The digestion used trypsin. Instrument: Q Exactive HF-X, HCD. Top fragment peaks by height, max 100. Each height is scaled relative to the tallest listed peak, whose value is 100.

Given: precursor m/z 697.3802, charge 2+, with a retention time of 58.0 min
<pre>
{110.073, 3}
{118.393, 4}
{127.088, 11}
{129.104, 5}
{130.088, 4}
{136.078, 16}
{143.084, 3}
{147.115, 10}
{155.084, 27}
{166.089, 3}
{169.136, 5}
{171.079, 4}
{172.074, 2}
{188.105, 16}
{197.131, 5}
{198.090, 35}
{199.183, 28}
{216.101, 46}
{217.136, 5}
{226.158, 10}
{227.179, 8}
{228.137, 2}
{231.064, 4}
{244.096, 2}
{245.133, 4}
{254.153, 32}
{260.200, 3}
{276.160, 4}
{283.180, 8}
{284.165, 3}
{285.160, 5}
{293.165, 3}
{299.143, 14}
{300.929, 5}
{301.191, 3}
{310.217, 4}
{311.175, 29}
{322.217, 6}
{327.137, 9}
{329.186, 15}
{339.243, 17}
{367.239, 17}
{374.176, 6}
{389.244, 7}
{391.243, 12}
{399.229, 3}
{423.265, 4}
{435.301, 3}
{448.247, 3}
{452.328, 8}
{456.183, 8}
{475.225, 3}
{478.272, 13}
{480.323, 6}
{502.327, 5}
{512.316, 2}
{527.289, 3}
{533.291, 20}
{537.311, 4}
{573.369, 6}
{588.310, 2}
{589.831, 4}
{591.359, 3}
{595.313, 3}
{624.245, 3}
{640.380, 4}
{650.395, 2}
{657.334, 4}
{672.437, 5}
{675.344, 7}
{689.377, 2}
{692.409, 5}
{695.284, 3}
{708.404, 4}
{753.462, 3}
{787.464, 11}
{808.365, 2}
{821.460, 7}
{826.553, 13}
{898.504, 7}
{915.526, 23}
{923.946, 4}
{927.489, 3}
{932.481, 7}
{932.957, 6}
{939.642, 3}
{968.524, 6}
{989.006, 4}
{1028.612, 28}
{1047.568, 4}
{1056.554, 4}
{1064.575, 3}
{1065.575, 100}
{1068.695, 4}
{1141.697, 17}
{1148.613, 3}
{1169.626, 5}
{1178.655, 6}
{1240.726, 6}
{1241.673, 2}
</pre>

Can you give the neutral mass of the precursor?
1392.746 Da, found by subtracting 1.00728 from the m/z and multiplying the difference by 2.

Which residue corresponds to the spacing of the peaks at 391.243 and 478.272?
The residue matching the gap of 87.029 is serine (S), residue mass 87.032.

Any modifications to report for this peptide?
No, none to report.

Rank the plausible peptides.
NTIPFETLSPFK [high]

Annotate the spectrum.
y9 1065.575
b2 216.101
b2-H2O 198.090
b3-H2O 311.175
y9++ 533.291
a2 188.105
b3 329.186
y4 478.272
y3 391.243
y1 147.115
internal-PFETLS 675.344
y10 1178.655
y8 968.524
internal-PFE 374.176
y1-H2O 129.104
y6 692.409
y10++ 589.831
y1-NH3 130.088
y9-H2O 1047.568
a3 301.191
y5 591.359
internal-PFET 475.225
internal-TLSP 399.229
internal-PFETL 588.310
Likely co-fragmented peptide: GPVLIQDVALLEK [z=2] - b2 155.084, b3 254.153, y2 276.160, b4 367.239, y3 389.244, b5 480.323, y4 502.327, y5 573.369, y6 672.437, y7 787.464, y8 915.526, y9 1028.612, y10 1141.697